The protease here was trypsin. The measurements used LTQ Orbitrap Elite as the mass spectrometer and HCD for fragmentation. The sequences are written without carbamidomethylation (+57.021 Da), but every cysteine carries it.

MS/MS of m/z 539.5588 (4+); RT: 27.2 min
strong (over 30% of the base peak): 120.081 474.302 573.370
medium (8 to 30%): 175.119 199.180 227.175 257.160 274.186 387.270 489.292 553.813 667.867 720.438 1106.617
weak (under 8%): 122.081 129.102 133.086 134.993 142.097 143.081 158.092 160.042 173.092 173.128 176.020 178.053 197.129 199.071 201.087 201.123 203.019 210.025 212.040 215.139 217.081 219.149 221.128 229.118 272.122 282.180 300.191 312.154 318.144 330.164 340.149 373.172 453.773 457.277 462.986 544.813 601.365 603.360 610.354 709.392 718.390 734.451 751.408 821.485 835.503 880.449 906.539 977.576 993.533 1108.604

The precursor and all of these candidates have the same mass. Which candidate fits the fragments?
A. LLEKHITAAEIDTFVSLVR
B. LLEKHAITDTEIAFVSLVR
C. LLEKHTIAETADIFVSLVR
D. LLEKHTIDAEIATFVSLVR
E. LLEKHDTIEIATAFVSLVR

Answer: A
b and y ions that find a matching peak: 19 for A, 10 for B, 11 for C, 12 for D and 9 for E.

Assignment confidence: confident
Explained peaks: Imm-F = 120.081, int(AA) = 143.081, y_1-NH3 = 158.092, int(TA) = 173.092, int(SL-CO) = 173.128, y_1 = 175.119, int(IT-H2O) = 197.129, int(DT-H2O) = 199.071, a_2 = 199.180, int(AE) = 201.087, int(SL) = 201.123, int(IT) = 215.139, int(DT) = 217.081, b_2 = 227.175, int(ID) = 229.118, y_2-NH3 = 257.160, int(AAE) = 272.122, y_2 = 274.186, int(VSL-H2O) = 282.180, int(VSL) = 300.191, int(IDT-H2O) = 312.154, int(IDT) = 330.164, int(TAAE) = 373.172, y_3 = 387.270, b_8^2 = 453.773, y_4-NH3 = 457.277, y_4 = 474.302, b_9^2 = 489.292, b_10-H2O^2 = 544.813, b_10^2 = 553.813, y_5 = 573.370, b_5-H2O = 603.360, b_11^2 = 610.354, b_12^2 = 667.867, b_13-H2O^2 = 709.392, b_13^2 = 718.390, y_6 = 720.438, b_6 = 734.451, y_7 = 821.485, b_7 = 835.503, b_8 = 906.539, b_9 = 977.576, b_10 = 1106.617